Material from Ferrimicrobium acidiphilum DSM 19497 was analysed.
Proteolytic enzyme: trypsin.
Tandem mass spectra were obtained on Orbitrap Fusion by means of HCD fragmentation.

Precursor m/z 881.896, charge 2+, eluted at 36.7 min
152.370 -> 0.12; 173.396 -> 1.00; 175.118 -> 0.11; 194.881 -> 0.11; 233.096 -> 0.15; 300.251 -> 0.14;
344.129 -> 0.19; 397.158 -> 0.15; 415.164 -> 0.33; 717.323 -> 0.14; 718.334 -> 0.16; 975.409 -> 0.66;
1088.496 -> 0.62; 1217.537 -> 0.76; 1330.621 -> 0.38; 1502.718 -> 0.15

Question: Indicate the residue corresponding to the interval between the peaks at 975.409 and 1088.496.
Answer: Here the gap is 113.087, a match for leucine or isoleucine (L/I) with its residue mass of 113.084.

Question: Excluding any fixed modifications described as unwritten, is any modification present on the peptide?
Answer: Yes, namely deamidation on Q8.

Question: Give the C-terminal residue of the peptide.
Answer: The residue is arginine (R).

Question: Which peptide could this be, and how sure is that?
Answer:
- EMTALEIQ[Deamidated]ESYYER	high

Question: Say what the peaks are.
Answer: 175.118 [y1]; 233.096 [a2]; 344.129 [b3-H2O]; 415.164 [b4-H2O]; 717.323 [y5]; 975.409 [y7]; 1088.496 [y8]; 1217.537 [y9]; 1330.621 [y10]; 1502.718 [y12]

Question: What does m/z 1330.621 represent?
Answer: Assignment for m/z 1330.621: y10, i.e. the last 10 residues (LEIQESYYER), charge 1+.

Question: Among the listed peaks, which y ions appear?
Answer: y1, y5, y7, y8, y9, y10 and y12.

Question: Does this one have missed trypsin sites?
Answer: No, none.

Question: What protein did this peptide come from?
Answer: Pup--protein ligase (pafA, A0A0D8FXC5), residues 278 to 291.